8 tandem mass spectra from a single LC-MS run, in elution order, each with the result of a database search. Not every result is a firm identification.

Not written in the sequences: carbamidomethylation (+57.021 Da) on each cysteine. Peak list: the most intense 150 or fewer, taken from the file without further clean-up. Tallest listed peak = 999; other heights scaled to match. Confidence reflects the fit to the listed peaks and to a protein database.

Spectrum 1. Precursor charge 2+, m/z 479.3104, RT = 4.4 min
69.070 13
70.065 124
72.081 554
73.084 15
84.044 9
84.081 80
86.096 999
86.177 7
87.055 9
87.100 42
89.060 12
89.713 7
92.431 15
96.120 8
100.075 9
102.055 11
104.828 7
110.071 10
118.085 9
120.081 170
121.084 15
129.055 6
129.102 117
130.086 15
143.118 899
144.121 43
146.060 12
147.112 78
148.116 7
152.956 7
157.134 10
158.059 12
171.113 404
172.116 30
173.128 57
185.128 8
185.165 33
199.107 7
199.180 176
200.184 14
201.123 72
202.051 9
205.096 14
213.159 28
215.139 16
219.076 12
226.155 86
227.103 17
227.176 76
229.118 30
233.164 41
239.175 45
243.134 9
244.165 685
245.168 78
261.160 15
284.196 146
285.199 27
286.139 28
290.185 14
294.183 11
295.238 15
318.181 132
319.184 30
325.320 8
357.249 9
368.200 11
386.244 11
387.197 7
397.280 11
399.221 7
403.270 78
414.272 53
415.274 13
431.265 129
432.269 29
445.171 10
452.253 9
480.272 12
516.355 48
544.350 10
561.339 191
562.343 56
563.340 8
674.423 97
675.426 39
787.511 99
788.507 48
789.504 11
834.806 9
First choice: AVLLFGIPK
How sure: very high
Bonds covered: 7 of 8 | Protein: Delta-aminolevulinic acid dehydratase (hemB, P56074) | Residues whose order the peaks leave open: A1-V2
Identified fragments: 70.065 = immonium P; 72.081 = immonium V; 73.084 = immonium V M+1; 84.081 = immonium K-NH3; 86.096 = immonium L/I; 87.100 = immonium L/I M+1; 120.081 = immonium F; 121.084 = immonium F M+1; 129.102 = y1-H2O; 130.086 = y1-NH3; 143.118 = a2; 144.121 = a2 M+1; 147.112 = y1; 148.116 = y1 M+1; 171.113 = b2; 172.116 = b2 M+1; 185.165 = int(VL-CO); 199.180 = int(LL-CO); 200.184 = int(LL-CO) M+1; 205.096 = int(FG); 213.159 = int(VL); 226.155 = y2-H2O; 227.176 = int(LL); 233.164 = int(LF-CO); 244.165 = y2; 245.168 = y2 M+1; 261.160 = int(LF); 284.196 = b3; 285.199 = b3 M+1; 318.181 = int(LFG); 319.184 = int(LFG) M+1; 357.249 = y3; 397.280 = b4; 414.272 = y4; 415.274 = y4 M+1; 431.265 = int(LLFG); 432.269 = int(LLFG) M+1; 516.355 = a5; 544.350 = b5; 561.339 = y5; 562.343 = y5 M+1; 674.423 = y6; 675.426 = y6 M+1; 787.511 = y7

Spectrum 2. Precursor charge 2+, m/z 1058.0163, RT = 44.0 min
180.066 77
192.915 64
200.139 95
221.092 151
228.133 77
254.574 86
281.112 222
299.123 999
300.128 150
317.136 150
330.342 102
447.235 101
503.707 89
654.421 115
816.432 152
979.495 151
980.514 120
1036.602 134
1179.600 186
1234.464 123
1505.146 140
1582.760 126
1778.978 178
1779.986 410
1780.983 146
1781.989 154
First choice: NLFGTGQSMSLYANIATGGGR
How sure: high
Bonds covered: 6 of 20 | Protein: Outer membrane protein assembly factor BamA (bamA, O25369) | Residues whose order the peaks leave open: N1-L2, F3-T5, G6-M9, S10-L11, A13-A16, T17-R21
Identified fragments: 200.139 = a2; 228.133 = b2; 447.235 = y5; 816.432 = y9; 979.495 = y10; 1179.600 = y12; 1582.760 = y16

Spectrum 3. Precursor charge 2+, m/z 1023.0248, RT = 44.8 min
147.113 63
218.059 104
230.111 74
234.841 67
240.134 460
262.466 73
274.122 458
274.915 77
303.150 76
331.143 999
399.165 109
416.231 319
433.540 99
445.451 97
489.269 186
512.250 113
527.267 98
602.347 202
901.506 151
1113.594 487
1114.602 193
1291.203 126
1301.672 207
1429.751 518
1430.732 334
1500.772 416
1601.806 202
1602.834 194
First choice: LCGITAGASTPDWIIENVK
How sure: very high
Bonds covered: 11 of 18 | Protein: 4-hydroxy-3-methylbut-2-enyl diphosphate reductase (ispH, P65185) | Residues whose order the peaks leave open: L1-C2, G7-A8, S9-T10, P11-D12, W13-I14, E16-V18
Identified fragments: 147.113 = y1; 218.059 = int(CG); 230.111 = int(TAG); 274.122 = b2; 303.150 = a3; 331.143 = b3; 399.165 = int(PDW); 489.269 = y4; 512.250 = int(PDWI); 527.267 = b5-H2O; 602.347 = y5; 901.506 = y7; 1113.594 = y9; 1114.602 = y9 M+1; 1301.672 = y11; 1429.751 = y13; 1500.772 = y14; 1601.806 = y15

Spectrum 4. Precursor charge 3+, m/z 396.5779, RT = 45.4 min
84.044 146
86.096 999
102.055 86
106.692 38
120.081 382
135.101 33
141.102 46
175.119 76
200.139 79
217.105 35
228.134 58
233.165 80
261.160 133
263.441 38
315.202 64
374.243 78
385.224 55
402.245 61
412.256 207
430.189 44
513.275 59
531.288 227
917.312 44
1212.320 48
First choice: LFILFAAPPAK
How sure: high
Bonds covered: 4 of 10 | Protein: Leucine--tRNA ligase (leuS, P56457) | Residues whose order the peaks leave open: L1-F2, L4-A7, P9-K11
Identified fragments: 86.096 = immonium L/I; 120.081 = immonium F; 200.139 = y2-H2O; 233.165 = a2; 261.160 = b2; 315.202 = y3; 374.243 = b3; 412.256 = y4

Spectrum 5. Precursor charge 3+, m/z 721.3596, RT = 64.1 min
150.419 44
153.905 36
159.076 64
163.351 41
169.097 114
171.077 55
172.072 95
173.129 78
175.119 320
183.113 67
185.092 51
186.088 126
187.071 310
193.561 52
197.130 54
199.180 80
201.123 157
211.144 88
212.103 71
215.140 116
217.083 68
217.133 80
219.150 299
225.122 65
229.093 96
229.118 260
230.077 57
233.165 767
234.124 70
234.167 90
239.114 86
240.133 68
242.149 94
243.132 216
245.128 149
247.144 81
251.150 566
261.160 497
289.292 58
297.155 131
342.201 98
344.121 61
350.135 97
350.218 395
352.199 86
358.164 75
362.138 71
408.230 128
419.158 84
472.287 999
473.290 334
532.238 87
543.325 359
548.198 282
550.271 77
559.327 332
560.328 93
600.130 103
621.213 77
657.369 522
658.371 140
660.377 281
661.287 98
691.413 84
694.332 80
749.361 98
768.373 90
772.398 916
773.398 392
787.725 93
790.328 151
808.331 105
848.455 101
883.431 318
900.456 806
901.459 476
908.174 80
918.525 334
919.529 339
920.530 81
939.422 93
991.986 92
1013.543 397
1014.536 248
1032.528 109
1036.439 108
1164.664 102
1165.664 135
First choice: ESYGELEVEILQDNAPSIR
How sure: very high
Bonds covered: 10 of 18 | Protein: UvrABC system protein A (uvrA, P56474) | Residues whose order the peaks leave open: E1-S2, Y3-E7, V8-E9, P16-I18
Identified fragments: 175.119 = y1; 217.083 = b2; 342.201 = int(LEV); 350.135 = int(YGE); 358.164 = int(EVE); 362.138 = b3-H2O; 419.158 = b4-H2O; 472.287 = y4; 473.290 = y4 M+1; 543.325 = y5; 548.198 = b5-H2O; 657.369 = y6; 658.371 = y6 M+1; 661.287 = b6-H2O; 772.398 = y7; 773.398 = y7 M+1; 790.328 = b7-H2O; 808.331 = b7; 883.431 = y8-NH3; 900.456 = y8; 901.459 = y8 M+1; 1013.543 = y9; 1036.439 = b9

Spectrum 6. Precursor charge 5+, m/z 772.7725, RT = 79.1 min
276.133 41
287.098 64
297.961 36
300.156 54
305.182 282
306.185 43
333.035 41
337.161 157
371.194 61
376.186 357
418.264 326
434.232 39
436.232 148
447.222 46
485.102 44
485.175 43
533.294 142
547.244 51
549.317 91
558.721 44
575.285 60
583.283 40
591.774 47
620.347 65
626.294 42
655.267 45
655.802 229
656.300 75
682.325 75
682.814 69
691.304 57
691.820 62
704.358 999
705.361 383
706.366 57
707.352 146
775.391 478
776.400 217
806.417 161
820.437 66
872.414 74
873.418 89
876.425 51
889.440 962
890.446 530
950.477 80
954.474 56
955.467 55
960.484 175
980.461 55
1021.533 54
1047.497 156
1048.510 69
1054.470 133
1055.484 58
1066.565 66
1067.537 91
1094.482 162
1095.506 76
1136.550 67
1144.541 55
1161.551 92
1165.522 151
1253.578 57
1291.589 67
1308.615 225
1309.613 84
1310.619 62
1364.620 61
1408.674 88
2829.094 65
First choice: (pyro)-QASITMGPSGDSGAATAFLDAALAQHVFNSANAGNDLSAK
How sure: high
Bonds covered: 11 of 39 | Residues whose order the peaks leave open: Q1-L23, A24-V27, G34-N35, S38-K40
Identified fragments: 287.098 = int(GND); 300.156 = int(LDA); 305.182 = y3; 306.185 = y3 M+1; 337.161 = int(AQH); 371.194 = int(LDAA); 376.186 = int(FLD); 418.264 = y4; 436.232 = int(AQHV); 447.222 = int(AFLD); 533.294 = y5; 655.267 = b7-NH3; 704.358 = y7; 705.361 = y7 M+1; 706.366 = y7 M+2; 775.391 = y8; 776.400 = y8 M+1; 872.414 = y17++; 889.440 = y9; 890.446 = y9 M+1; 960.484 = y10; 1047.497 = y11; 1144.541 = y12-NH3; 1161.551 = y12; 1291.589 = y13-NH3; 1308.615 = y13; 1309.613 = y13 M+1; 1310.619 = y13 M+2

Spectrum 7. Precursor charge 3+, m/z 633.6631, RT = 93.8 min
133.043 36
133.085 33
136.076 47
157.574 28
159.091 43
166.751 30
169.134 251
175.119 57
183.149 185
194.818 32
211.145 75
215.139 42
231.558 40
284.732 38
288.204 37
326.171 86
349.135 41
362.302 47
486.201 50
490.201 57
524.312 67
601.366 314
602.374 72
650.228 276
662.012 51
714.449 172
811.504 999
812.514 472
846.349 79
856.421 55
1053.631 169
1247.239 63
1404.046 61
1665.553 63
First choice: CTEVCPVEIPLAELIR
How sure: very high
Bonds covered: 8 of 15 | Residues whose order the peaks leave open: C1-V4, P6-V7, E8-I9, A12-L14
Identified fragments: 133.043 = a1; 175.119 = y1; 183.149 = int(IP-CO); 211.145 = int(IP); 288.204 = y2; 326.171 = int(PVE); 486.201 = int(EVCP); 490.201 = b4; 524.312 = int(PLAEL); 601.366 = y5; 602.374 = y5 M+1; 650.228 = b5; 714.449 = y6; 811.504 = y7; 812.514 = y7 M+1; 846.349 = b7; 1053.631 = y9

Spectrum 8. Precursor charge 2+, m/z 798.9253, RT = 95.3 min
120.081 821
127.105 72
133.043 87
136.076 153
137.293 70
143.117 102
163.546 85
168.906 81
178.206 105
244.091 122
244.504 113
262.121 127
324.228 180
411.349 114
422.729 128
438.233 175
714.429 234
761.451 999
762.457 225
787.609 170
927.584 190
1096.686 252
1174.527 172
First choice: EGGFNAFIPLLYQK
How sure: low
Identified fragments: 120.081 = immonium F; 136.076 = immonium Y; 244.091 = b3; 324.228 = int(IPL); 438.233 = y3; 761.451 = y6; 762.457 = y6 M+1

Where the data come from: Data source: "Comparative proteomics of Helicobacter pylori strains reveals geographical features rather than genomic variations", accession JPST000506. Cleaved with trypsin.